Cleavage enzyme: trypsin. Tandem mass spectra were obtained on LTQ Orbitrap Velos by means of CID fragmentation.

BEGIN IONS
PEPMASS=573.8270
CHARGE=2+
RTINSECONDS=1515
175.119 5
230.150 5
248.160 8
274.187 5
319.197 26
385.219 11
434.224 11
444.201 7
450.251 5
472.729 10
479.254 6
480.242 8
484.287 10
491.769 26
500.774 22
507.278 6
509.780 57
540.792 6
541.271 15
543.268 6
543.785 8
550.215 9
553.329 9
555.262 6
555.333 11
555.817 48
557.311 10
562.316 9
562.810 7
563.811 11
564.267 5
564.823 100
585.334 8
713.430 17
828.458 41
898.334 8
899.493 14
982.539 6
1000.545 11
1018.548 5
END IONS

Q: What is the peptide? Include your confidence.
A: RVEVTKDATK
Match probability: 99%

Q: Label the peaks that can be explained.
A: 230.150: y2-H2O+, 248.160: y2+, 319.197: y3+, 385.219: b3+, 434.224: y4+, 450.251: b8++, 484.287: b4+, 491.769: b9-H2O++, 500.774: b9++, 562.316: y5+, 564.823: precursor-H2O++, 585.334: b5+, 713.430: b6+, 828.458: b7+, 899.493: b8+, 982.539: b9-H2O+, 1000.545: b9+

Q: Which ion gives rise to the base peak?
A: The ion precursor-H2O++ gives the peak at m/z 564.823; it corresponds to the whole peptide after loss of water.

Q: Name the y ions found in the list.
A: y2, y3, y4 and y5.